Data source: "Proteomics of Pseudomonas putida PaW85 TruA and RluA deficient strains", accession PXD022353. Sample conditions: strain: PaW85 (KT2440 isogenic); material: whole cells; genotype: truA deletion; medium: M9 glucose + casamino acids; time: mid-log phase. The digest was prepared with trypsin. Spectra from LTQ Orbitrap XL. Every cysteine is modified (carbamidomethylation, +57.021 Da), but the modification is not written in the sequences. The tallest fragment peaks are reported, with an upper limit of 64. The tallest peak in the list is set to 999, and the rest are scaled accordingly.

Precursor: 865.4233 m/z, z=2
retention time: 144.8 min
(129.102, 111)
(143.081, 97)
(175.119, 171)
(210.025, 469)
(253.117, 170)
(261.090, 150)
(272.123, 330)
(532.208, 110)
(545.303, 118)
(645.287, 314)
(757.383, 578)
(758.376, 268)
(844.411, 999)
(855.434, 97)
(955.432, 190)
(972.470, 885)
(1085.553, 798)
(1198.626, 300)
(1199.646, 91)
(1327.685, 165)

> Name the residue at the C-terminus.
Residue: arginine (R).

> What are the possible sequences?
AAEMELIQSPDQELR (99%)

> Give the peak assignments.
y1 = 175.119, y4 = 545.303, y6 = 757.383, y7 = 844.411, y8 = 972.470, y9 = 1085.553, y10 = 1198.626, y11 = 1327.685, b2 = 143.081, b3 = 272.123, b5 = 532.208, b6 = 645.287, b7 = 758.376, y8-NH3 = 955.432, EM internal = 261.090

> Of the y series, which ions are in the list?
y1, y4, y6, y7, y8, y9, y10 and y11.

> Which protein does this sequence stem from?
tRNA 2-(methylsulfanyl)-N(6)-isopentenyladenosine(37) hydroxylase (miaE, Q88KV1), residues 180 to 194.